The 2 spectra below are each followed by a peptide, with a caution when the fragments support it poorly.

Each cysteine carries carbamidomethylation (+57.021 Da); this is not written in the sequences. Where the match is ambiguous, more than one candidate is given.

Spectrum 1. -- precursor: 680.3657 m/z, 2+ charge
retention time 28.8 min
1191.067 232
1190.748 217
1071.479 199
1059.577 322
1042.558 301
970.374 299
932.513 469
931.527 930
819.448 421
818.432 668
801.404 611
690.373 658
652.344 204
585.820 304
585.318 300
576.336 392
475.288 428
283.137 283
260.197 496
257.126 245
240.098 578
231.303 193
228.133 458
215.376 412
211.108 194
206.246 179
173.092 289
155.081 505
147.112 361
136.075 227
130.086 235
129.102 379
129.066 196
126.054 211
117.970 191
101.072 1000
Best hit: ATQQLQNTSQLK (high)
Modified residues: none | Monoisotopic mass: 1358.7154 Da | Observed mass: 1358.717 Da | Residues whose order the peaks leave open: A1-T2, S9-Q10
Marked peaks: 101.072 imm(Q), 129.102 y1-H2O, 130.086 y1-NH3, 147.112 y1, 155.081 b2-H2O, 173.092 b2, 257.126 internal-QQ, 260.197 y2, 283.137 b3-H2O, 475.288 y4, 576.336 y5, 585.318 y10-H2O 2+, 585.820 y10-H2O 2+ iso1, 652.344 b6-H2O, 690.373 y6, 801.404 y7-NH3, 818.432 y7, 931.527 y8, 1042.558 y9-NH3, 1059.577 y9

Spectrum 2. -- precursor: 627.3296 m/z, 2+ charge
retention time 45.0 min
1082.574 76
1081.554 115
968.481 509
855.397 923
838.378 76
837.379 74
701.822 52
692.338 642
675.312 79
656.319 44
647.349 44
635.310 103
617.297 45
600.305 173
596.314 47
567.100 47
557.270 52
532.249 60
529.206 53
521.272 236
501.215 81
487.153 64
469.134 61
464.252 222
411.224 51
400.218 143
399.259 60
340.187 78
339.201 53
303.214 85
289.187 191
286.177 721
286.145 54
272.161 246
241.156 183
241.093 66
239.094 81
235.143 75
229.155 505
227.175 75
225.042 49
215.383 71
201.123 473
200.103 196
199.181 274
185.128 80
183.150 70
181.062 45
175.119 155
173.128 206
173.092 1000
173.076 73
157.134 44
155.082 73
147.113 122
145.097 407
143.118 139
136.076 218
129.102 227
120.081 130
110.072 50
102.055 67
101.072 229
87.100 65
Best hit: ATIAGSYAFGPAK (very low)
Observed mass: 1252.645 Da
Marked peaks: 120.081 imm(F), 129.102 y1-H2O, 136.076 imm(Y), 145.097 a2, 147.113 y1, 155.082 b2-H2O, 173.092 b2, 201.123 y2-NH3, 286.177 b3, 339.201 b4-H2O, 968.481 y10

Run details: Proteolysis: trypsin. The spectra come from Q Exactive HF, and fragmentation was by HCD.